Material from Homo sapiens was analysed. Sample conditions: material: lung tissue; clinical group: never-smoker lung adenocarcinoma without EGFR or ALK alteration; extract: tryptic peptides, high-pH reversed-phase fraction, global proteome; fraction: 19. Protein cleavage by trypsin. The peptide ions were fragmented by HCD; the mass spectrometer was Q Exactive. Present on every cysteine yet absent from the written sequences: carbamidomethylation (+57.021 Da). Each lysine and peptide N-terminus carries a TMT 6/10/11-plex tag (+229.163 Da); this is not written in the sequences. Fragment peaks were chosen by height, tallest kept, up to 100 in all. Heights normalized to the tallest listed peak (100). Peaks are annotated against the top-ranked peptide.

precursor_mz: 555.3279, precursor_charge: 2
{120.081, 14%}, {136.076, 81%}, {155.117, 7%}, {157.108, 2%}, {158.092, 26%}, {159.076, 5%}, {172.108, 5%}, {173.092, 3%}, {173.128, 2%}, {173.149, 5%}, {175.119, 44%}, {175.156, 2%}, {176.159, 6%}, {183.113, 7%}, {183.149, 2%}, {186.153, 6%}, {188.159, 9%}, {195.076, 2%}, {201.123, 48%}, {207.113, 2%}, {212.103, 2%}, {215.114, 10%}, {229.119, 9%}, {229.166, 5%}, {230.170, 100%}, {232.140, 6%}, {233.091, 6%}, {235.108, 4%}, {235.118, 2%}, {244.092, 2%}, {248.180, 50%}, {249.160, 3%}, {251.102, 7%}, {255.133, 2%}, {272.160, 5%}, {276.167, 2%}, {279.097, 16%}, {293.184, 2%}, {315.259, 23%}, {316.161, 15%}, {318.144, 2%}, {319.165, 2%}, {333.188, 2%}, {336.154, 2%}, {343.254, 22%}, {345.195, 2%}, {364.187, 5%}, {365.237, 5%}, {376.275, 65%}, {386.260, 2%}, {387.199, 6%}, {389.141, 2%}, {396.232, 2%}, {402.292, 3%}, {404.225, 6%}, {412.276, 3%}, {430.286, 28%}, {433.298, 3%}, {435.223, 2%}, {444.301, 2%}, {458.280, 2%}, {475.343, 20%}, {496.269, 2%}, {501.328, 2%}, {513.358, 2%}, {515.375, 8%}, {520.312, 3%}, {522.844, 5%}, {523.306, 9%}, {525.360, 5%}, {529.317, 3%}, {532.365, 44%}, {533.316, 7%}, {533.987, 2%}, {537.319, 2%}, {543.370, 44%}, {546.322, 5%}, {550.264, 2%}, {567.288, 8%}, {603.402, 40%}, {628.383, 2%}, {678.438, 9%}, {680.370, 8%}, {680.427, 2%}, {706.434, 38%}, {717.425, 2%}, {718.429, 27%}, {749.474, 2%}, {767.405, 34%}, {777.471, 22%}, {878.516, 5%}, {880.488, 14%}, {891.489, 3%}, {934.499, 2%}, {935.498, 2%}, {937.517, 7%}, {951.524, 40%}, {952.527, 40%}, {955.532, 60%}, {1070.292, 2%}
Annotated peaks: 175.12 is y1, 232.14 is y2, 333.19 is y3, 404.23 is y4, 567.29 is y5, 680.37 is y6, 767.41 is y7, 343.25 is b1, 430.29 is b2, 543.37 is b3, 706.43 is b4, 777.47 is b5, 878.52 is b6, 157.11 is y1-H2O, 158.09 is y1-NH3, 215.11 is y2-NH3, 316.16 is y3-NH3, 387.20 is y4-NH3, 550.26 is y5-NH3, 412.28 is b2-H2O, 525.36 is b3-H2O, 315.26 is a1, 402.29 is a2, 515.38 is a3, 678.44 is a4, 749.47 is a5, 546.32 is prec-H2O^2, 318.14 is int. YAT-H2O, 336.15 is int. YAT, 364.19 is int. SLY, 435.22 is int. SLYA, 136.08 is imm. Y, 230.17 is cleaved tag
Sequence: LSLYATGR
ID confidence: very high
Molecular formula: C47[13C]4H85N12[15N]O14
Monoisotopic mass: 1108.6443 Da
Matched intensity: 46%
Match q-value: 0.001
Order taken from the database: none